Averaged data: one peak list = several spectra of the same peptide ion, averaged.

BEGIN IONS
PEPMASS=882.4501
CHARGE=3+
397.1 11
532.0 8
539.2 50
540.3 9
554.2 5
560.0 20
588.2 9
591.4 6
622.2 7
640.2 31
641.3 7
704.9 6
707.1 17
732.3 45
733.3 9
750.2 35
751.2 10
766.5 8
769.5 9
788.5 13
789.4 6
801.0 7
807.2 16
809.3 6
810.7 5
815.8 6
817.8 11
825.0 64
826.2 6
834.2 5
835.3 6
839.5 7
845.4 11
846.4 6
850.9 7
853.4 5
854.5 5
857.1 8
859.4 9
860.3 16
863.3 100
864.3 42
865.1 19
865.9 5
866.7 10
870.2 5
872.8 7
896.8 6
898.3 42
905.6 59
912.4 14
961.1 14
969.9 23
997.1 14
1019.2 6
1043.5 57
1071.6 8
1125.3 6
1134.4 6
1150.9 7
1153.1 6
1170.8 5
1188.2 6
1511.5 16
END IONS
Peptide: Q[-17.0265]DIGYFEPHTNLLHVPLNTQPTK
Confidence: 99%
PTMs: cyclisation to pyroglutamate on Q1; Chemical formula: C121H181N31O36; Explained intensity: 42%; Bond coverage: 12 of 22; Species: Schizosaccharomyces pombe
Fragment assignments: {"b4+": 397.1, "a5+": 532.0, "b5+": 560.0, "b6+": 707.1, "y19+++": 750.2, "y20+++": 769.5, "y14++": 788.5, "y21+++": 807.2, "b14-H2O++": 815.8, "b14++": 825.0, "y22+++": 845.4, "y8+": 898.3, "y16++": 905.6, "y17++": 969.9, "y18++": 1043.5, "y10+": 1134.4, "b20++": 1150.9, "b13+": 1511.5}

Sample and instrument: Source species: Schizosaccharomyces pombe. Fragmentation was done with CID. Fragment tolerance: 0.5 m/z.